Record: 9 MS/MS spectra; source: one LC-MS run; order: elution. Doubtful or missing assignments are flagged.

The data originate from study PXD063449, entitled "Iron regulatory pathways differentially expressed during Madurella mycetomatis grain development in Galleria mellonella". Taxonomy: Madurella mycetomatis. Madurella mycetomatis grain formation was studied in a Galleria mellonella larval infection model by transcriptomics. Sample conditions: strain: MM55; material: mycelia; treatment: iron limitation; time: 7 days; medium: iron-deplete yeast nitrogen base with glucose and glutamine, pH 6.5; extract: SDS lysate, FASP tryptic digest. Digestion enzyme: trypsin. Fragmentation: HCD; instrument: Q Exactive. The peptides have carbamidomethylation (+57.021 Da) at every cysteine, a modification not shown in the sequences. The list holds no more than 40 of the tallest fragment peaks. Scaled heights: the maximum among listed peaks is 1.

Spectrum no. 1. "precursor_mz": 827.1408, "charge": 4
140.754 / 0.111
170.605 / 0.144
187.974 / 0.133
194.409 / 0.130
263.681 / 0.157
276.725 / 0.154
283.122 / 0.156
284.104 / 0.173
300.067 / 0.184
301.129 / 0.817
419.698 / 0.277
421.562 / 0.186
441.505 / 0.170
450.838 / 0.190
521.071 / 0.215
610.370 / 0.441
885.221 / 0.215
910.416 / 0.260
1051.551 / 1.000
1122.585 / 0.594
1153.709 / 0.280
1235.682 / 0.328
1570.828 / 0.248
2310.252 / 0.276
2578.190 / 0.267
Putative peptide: YHTTPTHYSPSPSN[Deamidated]GDSTHLAPDSAAPAVPAR with an M+2 precursor
ID confidence: 55%
Neutral mass: 3304.534 Da (M+2 peak)
Explained peaks:
- b2-H2O, 283.122
- b2, 301.129
- b7^2, 419.698
- y6, 610.370
- y11, 1051.551
- y12, 1122.585
- y13, 1235.682

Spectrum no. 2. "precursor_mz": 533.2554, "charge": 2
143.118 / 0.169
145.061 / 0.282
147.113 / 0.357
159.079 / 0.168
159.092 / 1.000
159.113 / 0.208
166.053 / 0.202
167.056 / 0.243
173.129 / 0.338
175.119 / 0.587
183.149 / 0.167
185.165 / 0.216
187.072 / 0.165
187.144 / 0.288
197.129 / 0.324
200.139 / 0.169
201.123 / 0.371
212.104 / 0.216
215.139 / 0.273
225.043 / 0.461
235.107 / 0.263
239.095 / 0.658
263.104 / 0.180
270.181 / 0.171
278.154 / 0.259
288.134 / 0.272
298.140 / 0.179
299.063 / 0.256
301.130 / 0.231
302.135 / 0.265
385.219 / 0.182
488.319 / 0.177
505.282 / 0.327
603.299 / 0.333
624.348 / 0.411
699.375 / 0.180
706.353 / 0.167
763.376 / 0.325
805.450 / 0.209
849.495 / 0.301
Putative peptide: SGETWNLMK
ID confidence: 60%
Neutral mass: 1064.496 Da
Explained peaks:
- b2, 145.061
- y1, 147.113
- imm(W), 159.092
- y2, 278.154
- y4, 505.282

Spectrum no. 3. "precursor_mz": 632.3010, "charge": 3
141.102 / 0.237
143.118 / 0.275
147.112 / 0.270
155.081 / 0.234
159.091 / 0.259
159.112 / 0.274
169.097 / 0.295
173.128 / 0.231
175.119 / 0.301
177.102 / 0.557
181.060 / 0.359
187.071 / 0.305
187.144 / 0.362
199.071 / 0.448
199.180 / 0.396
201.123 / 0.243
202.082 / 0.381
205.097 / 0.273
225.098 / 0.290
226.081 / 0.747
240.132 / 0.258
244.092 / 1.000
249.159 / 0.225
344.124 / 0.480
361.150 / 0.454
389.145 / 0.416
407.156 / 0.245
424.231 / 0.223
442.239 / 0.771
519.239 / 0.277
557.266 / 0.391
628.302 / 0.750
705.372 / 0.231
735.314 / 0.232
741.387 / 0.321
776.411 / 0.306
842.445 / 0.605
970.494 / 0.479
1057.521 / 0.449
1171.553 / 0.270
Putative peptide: ENYLGFNSGATLADHSAK
ID confidence: 99%
Precursor error: -2.4 ppm | Taxon: Madurella mycetomatis | Neutral mass: 1893.881 Da
Explained peaks:
- y1, 147.112
- int. GF-CO, 177.102
- int. AD, 187.071
- y2-NH3, 201.123
- int. NS, 202.082
- int. GF, 205.097
- int. HS, 225.098
- b2-H2O, 226.081
- b2, 244.092
- b3-H2O, 389.145
- b3, 407.156
- y4-H2O, 424.231
- y4, 442.239
- y5, 557.266
- y6, 628.302
- y7, 741.387
- y8, 842.445
- y10, 970.494
- y11, 1057.521
- y12, 1171.553

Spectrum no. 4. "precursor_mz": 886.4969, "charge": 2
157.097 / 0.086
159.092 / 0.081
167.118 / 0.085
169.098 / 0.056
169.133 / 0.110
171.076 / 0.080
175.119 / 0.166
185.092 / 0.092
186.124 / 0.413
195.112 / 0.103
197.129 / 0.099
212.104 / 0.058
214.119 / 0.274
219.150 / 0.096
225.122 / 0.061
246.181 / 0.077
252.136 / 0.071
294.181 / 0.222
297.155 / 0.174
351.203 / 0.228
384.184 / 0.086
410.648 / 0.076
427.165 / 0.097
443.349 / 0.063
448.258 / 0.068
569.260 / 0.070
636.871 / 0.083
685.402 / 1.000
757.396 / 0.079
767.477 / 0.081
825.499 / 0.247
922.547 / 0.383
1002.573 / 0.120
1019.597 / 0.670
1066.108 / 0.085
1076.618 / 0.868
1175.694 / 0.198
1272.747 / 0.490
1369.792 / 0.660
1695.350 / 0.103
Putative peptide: NVTSPPVGPPPAGQLLAR with an M+1 precursor
ID confidence: 99%
Taxon: Madurella mycetomatis | Neutral mass: 1770.979 Da (M+1 peak)
Explained peaks:
- int. VG, 157.097
- int. PP-CO, 167.118
- int. PA, 169.098
- int. PV-CO, 169.133
- y1, 175.119
- int. SP, 185.092
- a2, 186.124
- int. PP, 195.112
- int. PV, 197.129
- b2, 214.119
- int. GPP, 252.136
- int. PPV, 294.181
- b3-H2O, 297.155
- int. PPVG, 351.203
- b4-H2O, 384.184
- int. PPVGP, 448.258
- y13^2, 636.871
- y14^2, 685.402
- y8, 825.499
- y9, 922.547
- y10-NH3, 1002.573
- y10, 1019.597
- y11, 1076.618
- y12, 1175.694
- y13, 1272.747
- y14, 1369.792

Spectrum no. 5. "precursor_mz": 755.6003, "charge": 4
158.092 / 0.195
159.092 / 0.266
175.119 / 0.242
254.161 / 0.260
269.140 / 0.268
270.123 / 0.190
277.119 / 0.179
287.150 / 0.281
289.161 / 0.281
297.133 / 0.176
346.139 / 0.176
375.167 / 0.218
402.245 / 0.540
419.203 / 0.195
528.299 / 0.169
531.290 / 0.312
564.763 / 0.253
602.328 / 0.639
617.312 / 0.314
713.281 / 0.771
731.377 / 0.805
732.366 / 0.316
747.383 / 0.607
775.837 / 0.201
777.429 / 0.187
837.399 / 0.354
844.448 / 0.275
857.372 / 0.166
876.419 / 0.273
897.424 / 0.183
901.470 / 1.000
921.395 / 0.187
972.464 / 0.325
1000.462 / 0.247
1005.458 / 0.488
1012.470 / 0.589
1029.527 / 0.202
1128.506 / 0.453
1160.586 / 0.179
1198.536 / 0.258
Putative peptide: QWTAEDPRPHEYGYQMQGLEAELGGR with an M+1 precursor
ID confidence: 90%
Taxon: Madurella mycetomatis | Neutral mass: 3018.372 Da (M+1 peak)
Explained peaks:
- y1-NH3, 158.092
- imm(W), 159.092
- y1, 175.119
- int. PR, 254.161
- a2, 287.150
- y3, 289.161
- b2-H2O, 297.133
- y4, 402.245
- y5, 531.290
- y6, 602.328
- int. PRPHE, 617.312
- b6-H2O, 713.281
- y7, 731.377
- b13-NH3^2, 775.837
- y8, 844.448
- b14-NH3^2, 857.372
- y9, 901.470
- b15-NH3^2, 921.395
- y10, 1029.527
- y11, 1160.586

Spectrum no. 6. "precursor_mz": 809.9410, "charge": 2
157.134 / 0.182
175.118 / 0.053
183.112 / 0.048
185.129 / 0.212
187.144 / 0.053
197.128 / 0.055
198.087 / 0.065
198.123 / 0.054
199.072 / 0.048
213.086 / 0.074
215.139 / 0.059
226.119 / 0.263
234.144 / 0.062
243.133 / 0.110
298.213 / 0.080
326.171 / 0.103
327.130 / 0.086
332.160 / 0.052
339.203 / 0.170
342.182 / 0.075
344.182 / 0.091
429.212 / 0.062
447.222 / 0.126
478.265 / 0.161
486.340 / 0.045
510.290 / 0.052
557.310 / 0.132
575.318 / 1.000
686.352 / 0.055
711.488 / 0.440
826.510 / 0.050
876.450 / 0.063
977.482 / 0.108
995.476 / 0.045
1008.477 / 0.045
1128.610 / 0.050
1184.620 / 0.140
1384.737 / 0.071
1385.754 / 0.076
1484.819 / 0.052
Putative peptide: AILETLTATEPPFSK with an M+1 precursor
ID confidence: 99%
Taxon: Madurella mycetomatis | Neutral mass: 1617.867 Da (M+1 peak)
Explained peaks:
- a2, 157.134
- b2, 185.129
- int. TL-CO, 187.144
- int. TL-H2O, 197.128
- int. TL, 215.139
- y2, 234.144
- int. LE, 243.133
- b3, 298.213
- int. LET-H2O, 326.171
- int. PFS, 332.160
- int. PPF, 342.182
- int. LET, 344.182
- int. PPFS, 429.212
- y4, 478.265
- b5-H2O, 510.290
- y5-H2O, 557.310
- y5, 575.318
- y6-H2O, 686.352
- y8, 876.450
- y9, 977.482
- b13, 1384.737

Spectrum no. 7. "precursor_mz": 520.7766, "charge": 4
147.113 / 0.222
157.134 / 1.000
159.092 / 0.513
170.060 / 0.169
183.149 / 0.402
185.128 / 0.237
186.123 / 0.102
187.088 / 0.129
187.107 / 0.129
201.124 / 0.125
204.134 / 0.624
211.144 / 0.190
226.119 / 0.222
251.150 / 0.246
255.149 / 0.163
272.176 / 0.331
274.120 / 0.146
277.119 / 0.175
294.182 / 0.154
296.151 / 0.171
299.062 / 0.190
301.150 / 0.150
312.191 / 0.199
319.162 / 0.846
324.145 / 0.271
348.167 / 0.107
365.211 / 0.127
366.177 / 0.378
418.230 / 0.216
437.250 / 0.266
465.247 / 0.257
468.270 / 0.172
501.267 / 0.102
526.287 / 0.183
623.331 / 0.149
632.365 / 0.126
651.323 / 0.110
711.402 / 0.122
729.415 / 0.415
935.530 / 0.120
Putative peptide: ALVDLHWSWDKPITVN[Deamidated]GK
ID confidence: 90%
Precursor error: -0.8 ppm | Taxon: Madurella mycetomatis | Neutral mass: 2079.077 Da
Explained peaks:
- y1, 147.113
- a2, 157.134
- imm(W), 159.092
- int. PI-CO, 183.149
- b2, 185.128
- y2-H2O, 186.123
- y2-NH3, 187.107
- int. TV, 201.124
- y2, 204.134
- int. PI, 211.144
- int. LH, 251.150
- int. WS, 274.120
- int. PIT-H2O, 294.182
- int. HW-CO, 296.151
- y3-H2O, 301.150
- int. PIT, 312.191
- y3, 319.162
- int. HW, 324.145
- y7^2, 365.211
- int. DLH, 366.177
- y4, 418.230
- int. VDLH, 465.247
- y5-H2O, 501.267
- int. PITVN[Deamidated], 526.287
- y11^2, 623.331
- y6, 632.365
- y7-H2O, 711.402
- y7, 729.415

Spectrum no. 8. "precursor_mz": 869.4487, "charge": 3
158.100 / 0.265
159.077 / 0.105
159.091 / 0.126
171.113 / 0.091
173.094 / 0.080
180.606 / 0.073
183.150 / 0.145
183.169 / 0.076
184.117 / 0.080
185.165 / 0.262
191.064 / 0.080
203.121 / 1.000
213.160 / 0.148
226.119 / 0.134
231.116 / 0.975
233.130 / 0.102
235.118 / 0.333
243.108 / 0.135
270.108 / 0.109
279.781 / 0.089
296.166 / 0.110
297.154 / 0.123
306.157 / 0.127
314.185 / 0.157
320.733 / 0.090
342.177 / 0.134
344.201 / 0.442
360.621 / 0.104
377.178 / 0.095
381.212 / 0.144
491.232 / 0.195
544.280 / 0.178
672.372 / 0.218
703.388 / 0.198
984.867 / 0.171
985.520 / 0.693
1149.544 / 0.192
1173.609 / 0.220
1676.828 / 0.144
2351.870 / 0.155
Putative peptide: MVLVGAGGVPHQQLVEMADKYFSK with an M+2 precursor
ID confidence: 60%
Neutral mass: 2605.324 Da (M+2 peak)
Explained peaks:
- a2, 203.121
- b2, 231.116
- int. GAGG, 243.108
- b3, 344.201
- y3, 381.212
- y4, 544.280
- y5, 672.372
- int. PHQQLV, 703.388

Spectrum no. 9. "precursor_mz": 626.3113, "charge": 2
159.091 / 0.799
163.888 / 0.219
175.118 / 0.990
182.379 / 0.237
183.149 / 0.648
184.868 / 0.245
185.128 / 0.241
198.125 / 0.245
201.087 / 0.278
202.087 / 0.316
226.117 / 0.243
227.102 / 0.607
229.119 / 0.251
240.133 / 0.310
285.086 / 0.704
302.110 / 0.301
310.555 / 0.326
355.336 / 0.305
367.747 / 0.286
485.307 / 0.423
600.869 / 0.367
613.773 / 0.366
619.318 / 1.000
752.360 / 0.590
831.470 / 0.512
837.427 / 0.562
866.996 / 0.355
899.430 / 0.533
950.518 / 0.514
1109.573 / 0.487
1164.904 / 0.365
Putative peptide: WDLAFPEAFR
ID confidence: 85%
Precursor error: -0.3 ppm | Taxon: Madurella mycetomatis | Neutral mass: 1250.608 Da
Explained peaks:
- imm(W), 159.091
- y1, 175.118
- b2, 302.110
- y5, 619.318
- y7, 837.427
- y8, 950.518